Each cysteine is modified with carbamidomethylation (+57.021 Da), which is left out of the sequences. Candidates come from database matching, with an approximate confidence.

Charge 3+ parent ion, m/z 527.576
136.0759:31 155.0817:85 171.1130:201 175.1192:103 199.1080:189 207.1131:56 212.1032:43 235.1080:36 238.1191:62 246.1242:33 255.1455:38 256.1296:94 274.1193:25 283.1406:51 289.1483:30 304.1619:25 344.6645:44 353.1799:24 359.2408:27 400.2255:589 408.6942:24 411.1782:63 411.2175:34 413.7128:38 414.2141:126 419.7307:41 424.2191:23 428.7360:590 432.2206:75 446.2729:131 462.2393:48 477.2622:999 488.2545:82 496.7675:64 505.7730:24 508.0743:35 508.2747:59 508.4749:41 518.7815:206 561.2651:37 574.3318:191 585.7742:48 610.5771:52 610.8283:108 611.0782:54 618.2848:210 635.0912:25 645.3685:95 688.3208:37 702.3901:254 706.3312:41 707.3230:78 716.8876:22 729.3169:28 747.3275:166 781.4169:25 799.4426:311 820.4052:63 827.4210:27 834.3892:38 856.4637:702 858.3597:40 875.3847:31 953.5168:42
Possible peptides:
- SWHPPTQEGEQER	0.99
Modified residues: none | Explained intensity: 17% | Bonds covered: 9 of 12 | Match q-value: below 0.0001 | Source protein: Solute carrier family 35 member F6 (Slc35f6, G3GXR3) | Species: Cricetulus griseus | Order taken from the database: S1-W2, P4-T6
Peak identities: 618.2848 [y5], 747.3275 [y6], 414.2141 [y3-18], 175.1192 [y1], 432.2206 [y3], 411.1782 [b3], 585.7742 [y10^2], 344.6645 [b6-18^2], 706.3312 [b6], 858.3597 [y7-17], 834.3892 [b7], 688.3208 [b6-18], 561.2651 [y4], 246.1242 [a2], 875.3847 [y7], 729.3169 [y6-18], 274.1193 [b2], 304.1619 [y2], 408.6942 [b7-18^2]
Another precursor seems to contribute: TPGPGAQSALR, charge 2, m/z 527.79; its peaks: 199.1080 [b2], 256.1296 [b3], 353.1799 [b4], 359.2408 [y3], 446.2729 [y4], 574.3318 [y5], 645.3685 [y6], 702.3901 [y7], 799.4426 [y8], 856.4637 [y9], 953.5168 [y10]

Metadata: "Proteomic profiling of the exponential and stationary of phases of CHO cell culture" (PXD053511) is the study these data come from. This sample is of Cricetulus griseus origin. Protein cleavage by trypsin. These are HCD spectra acquired on Orbitrap Eclipse.